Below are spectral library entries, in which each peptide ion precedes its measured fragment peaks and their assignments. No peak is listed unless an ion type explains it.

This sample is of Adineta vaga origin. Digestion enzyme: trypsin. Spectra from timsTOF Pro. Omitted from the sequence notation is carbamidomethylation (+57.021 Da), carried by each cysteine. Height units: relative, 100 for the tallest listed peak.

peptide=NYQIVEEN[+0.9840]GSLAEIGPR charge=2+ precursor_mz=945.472
406.174 <100> [b3] 519.259 <84> [b4] 618.326 <48> [b5] 642.363 <28> [y6] 747.369 <22> [b6]
755.446 <16> [y7] 806.914 <24> [y15^2] 842.473 <22> [y8] 876.410 <22> [b7] 899.498 <16> [y9]
1014.526 <46> [y10] 1143.567 <25> [y11]
Match probability: 99%